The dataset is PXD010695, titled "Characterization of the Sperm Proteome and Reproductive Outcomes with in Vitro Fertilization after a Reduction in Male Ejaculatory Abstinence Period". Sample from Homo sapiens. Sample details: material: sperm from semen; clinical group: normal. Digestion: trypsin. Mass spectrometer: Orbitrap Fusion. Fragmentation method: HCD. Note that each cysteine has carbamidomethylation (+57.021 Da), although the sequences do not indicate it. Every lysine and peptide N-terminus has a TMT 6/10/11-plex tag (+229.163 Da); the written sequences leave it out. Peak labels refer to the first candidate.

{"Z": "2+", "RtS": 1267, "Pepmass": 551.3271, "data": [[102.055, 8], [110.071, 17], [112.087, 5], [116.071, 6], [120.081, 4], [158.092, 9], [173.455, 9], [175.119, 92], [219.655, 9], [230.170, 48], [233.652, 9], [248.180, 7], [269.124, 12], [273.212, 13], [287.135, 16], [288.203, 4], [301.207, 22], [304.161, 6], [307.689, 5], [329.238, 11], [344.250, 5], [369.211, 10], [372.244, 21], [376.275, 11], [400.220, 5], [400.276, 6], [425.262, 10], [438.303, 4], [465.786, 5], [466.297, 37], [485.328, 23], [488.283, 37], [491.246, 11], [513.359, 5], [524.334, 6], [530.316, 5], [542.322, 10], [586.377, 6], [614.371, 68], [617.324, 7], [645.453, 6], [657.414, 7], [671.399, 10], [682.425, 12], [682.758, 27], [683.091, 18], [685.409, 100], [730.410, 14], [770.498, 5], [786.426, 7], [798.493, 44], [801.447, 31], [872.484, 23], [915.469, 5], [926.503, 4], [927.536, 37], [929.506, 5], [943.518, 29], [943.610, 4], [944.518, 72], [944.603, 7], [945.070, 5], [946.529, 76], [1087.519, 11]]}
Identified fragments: {"immonium E": 102.06, "immonium R-NH3": 112.09, "y(1)-NH3": 158.09, "y(1)": 175.12, "intact tag": 230.17, "a(1)": 273.21, "y(2)-NH3": 287.14, "b(1)": 301.21, "y(2)": 304.16, "a(2)": 344.25, "b(2)": 372.24, "y(3)-NH3": 400.22, "b(3)": 485.33, "y(4)": 488.28, "parent-H2O^2": 542.32, "a(4)": 586.38, "b(4)": 614.37, "y(5)": 617.32, "a(5)": 657.41, "b(5)": 685.41, "y(6)": 730.41, "a(6)": 770.50, "b(6)": 798.49, "y(7)": 801.45, "b(7)": 927.54}
Likeliest peptide: AALEAIER (confident, 99%)
Modified residues: only the fixed ones
Calculated mass: 1100.6393 Da
Mass error: +0.3 ppm
Share of listed intensity explained: 55%
Organism: Homo sapiens
Order not fixed by the main ion series: none